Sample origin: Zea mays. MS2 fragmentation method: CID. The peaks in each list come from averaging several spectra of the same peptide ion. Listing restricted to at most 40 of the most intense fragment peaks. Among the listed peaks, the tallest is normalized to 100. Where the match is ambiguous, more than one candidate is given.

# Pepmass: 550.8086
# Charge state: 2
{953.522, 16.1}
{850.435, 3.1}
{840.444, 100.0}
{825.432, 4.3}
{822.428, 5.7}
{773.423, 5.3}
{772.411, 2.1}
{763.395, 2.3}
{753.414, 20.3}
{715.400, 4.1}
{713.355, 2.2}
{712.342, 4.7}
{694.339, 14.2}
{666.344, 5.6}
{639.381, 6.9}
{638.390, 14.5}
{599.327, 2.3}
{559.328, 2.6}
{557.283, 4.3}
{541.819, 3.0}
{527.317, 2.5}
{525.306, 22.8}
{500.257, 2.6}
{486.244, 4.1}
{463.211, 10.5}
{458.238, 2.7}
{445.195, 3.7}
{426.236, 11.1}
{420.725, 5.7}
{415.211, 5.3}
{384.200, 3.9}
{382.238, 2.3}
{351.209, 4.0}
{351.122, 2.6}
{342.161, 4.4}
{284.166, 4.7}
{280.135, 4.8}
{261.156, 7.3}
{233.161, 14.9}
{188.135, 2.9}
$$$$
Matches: {"FLSDIVAAHK": "99%"}
Calculated mass: 1099.6026 Da
Order not fixed by the main ion series: H9-K10
Fragment assignments: 284.166 (y2); 426.236 (y4); 525.306 (y5); 638.390 (y6); 753.414 (y7); 840.444 (y8); 420.725 (y8(2+)); 953.522 (y9); 261.156 (b2); 463.211 (b4); 822.428 (y8-H2O); 445.195 (b4-H2O); 233.161 (a2); 280.135 (internal AAH); 415.211 (internal SDIV)